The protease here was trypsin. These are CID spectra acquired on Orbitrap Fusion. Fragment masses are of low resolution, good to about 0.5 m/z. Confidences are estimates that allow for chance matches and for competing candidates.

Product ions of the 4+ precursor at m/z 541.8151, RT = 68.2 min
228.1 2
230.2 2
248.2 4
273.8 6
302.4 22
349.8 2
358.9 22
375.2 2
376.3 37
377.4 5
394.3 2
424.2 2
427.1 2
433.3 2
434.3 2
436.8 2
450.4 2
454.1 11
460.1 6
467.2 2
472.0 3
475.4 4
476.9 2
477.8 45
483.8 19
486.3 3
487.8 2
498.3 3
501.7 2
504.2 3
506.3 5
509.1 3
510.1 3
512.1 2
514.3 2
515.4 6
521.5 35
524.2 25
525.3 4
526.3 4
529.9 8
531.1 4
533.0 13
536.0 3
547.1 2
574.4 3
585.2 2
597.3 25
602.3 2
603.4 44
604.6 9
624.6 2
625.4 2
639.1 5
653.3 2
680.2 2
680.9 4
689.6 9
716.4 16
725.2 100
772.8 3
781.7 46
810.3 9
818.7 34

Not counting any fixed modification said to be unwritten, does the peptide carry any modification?
Yes, the peptide carries a TMT 6/10/11-plex tag on the N-terminus, acetylation on K14 and a TMT 6/10/11-plex tag on K15.

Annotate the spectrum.
302.4 y3 2+; 376.3 y1; 377.4 y1 M+1; 597.3 b14 3+; 602.3 b3; 603.4 y3; 689.6 b10 2+; 716.4 y4; 725.2 b11 2+; 781.7 b12 2+; 810.3 b13 2+

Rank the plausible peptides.
[TMT6plex]-RTDIFGVEETAIGK[Acetyl]K[TMT6plex] (0.99)